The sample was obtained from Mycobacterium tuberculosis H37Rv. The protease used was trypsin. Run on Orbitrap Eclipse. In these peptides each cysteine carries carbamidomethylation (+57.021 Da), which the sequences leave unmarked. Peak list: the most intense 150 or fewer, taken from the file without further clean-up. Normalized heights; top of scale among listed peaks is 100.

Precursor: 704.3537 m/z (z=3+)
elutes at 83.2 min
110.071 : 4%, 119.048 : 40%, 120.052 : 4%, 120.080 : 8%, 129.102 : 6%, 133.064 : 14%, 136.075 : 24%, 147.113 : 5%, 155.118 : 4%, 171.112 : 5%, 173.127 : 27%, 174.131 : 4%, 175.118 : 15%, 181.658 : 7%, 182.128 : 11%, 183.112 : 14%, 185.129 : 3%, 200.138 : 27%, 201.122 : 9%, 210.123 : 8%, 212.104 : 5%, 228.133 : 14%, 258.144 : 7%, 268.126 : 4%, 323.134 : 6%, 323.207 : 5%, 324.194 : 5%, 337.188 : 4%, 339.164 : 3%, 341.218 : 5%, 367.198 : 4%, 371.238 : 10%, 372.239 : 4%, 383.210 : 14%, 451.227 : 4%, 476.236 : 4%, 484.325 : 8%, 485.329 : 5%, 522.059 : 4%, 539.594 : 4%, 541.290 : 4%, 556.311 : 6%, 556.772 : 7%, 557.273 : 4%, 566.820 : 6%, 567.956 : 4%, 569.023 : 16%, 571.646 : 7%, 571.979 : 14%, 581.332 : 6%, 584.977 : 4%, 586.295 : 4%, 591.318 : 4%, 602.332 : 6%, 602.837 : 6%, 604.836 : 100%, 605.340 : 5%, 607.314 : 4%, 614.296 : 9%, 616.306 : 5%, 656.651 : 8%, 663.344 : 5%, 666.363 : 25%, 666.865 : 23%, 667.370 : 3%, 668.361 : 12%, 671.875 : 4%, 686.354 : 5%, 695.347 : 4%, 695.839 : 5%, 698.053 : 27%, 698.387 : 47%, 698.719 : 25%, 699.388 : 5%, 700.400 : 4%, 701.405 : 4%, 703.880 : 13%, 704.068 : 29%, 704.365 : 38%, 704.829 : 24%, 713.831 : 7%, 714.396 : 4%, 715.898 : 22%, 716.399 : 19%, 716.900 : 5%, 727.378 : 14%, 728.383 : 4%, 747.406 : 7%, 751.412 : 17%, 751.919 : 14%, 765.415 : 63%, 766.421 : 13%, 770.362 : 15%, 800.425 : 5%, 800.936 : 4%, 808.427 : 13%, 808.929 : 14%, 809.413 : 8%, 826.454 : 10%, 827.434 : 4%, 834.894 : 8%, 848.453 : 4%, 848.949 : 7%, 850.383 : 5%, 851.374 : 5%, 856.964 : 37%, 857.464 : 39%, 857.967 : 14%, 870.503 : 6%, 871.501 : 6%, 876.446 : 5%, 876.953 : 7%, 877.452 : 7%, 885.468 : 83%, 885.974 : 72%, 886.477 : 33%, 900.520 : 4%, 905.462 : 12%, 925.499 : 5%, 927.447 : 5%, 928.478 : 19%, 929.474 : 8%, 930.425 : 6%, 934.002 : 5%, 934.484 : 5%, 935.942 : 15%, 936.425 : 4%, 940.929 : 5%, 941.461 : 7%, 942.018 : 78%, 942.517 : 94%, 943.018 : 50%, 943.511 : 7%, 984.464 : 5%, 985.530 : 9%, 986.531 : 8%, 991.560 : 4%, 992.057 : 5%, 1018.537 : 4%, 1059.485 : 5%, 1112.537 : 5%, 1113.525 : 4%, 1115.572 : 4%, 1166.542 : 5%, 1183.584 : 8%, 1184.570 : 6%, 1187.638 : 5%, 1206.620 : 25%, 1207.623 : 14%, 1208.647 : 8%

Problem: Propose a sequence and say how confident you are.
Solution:
1. IAHEYLVDNGAYPSTLGYK (confidence 99%)

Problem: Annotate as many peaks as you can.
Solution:
imm. H	110.071
y1-H2O	129.102
imm. Y	136.075
y1	147.113
b2	185.129
y3	367.198
y7(2+)	383.210
b4	451.227
b10(2+)	556.772
b10(2+) M+1	557.273
y5	581.332
a5	586.295
b5	614.296
y6	668.361
b13-NH3(2+)	713.831
b6	727.378
b6 M+1	728.383
y7-H2O	747.406
y7	765.415
y7 M+1	766.421
b7-H2O	808.427
b7	826.454
y8	928.478
y8 M+1	929.474
b8	941.461
b10	1112.537
b11-NH3	1166.542
b11	1183.584
Likely co-fragmented peptide: TVGYDGLTDIPVR (2+), giving y1 175.118, b2 201.122, b3 258.144, y3 371.238, y4 484.325, y6 700.400, y8 870.503, y9 985.530